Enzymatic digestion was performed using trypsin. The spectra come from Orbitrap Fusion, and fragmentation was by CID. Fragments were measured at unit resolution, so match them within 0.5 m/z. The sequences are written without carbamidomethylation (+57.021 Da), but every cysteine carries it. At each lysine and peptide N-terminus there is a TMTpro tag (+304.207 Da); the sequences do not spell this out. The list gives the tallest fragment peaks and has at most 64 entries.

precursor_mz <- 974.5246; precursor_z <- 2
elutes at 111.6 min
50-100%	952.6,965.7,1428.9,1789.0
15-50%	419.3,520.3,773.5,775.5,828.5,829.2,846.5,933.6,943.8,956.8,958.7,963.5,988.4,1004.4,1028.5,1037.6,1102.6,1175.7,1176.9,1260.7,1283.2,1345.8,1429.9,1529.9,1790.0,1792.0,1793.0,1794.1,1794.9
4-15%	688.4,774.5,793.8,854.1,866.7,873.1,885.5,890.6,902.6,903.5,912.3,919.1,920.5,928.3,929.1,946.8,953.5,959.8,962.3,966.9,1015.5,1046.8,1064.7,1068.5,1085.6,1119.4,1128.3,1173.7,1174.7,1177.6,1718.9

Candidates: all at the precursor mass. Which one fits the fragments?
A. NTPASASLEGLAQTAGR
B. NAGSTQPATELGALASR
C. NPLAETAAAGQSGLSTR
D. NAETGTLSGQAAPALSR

Choose A, NTPASASLEGLAQTAGR.

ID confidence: 0.99
Annotated peaks: 419.3 b1+, 520.3 b2+, 688.4 b4+, 773.5 y8+, 774.5 y8+ isotope, 775.5 b5+, 828.5 b6-H2O+, 846.5 b6+, 885.5 y9-NH3+, 902.6 y9+, 933.6 b7+, 965.7 prec-H2O++, 1015.5 y10+, 1046.8 b8+, 1085.6 y11-NH3+, 1102.6 y11+, 1173.7 y12+, 1174.7 y12+ isotope, 1175.7 b9+, 1176.9 b9+ isotope, 1260.7 y13+, 1345.8 b11+, 1428.9 y15+, 1429.9 y15+ isotope, 1529.9 y16+